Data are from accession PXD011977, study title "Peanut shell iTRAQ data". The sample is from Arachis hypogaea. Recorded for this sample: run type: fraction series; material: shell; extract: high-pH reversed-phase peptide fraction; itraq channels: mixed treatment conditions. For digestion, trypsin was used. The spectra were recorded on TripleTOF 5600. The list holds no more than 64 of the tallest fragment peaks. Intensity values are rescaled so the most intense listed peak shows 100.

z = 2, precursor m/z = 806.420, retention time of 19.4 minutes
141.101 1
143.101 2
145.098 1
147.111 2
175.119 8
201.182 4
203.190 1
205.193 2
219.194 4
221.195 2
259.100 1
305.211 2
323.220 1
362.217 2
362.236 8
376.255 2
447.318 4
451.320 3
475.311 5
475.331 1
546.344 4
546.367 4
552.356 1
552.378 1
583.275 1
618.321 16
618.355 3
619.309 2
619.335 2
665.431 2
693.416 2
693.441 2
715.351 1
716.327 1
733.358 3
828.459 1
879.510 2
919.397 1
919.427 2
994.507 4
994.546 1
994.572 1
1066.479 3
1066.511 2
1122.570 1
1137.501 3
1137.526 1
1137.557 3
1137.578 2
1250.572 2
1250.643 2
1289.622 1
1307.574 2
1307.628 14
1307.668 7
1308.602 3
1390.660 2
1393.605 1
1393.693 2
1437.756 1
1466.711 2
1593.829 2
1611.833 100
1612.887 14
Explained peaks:
  175.119 y1 +R
  618.321 y6
  733.358 y7 +N[Deamidated]
  919.397 y9 +GE
  1066.479 y10 +F
  1137.526 y11 +A
  362.236 b1 +[iTRAQ8plex]-G
  475.311 b2 +L
  546.344 b3 +A
  693.416 b4 +F
  994.507 b7 +GEN[Deamidated]
  1122.570 b9 +GA
  715.351 y7-H2O
  716.327 y7-NH3
  447.318 a2
  665.431 a4
  1611.833 precursor
  305.211 whole tag
Leading candidate: [iTRAQ8plex]-GLAFGEN[Deamidated]GASLDR
Confidence: high, 99%
Modified residues: an iTRAQ 8-plex tag on the N-terminus and deamidation on N7 | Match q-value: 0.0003 | Observed mass: 1610.825 Da | Residues the ladder does not order: G5-E6, G8-A9, S10-D12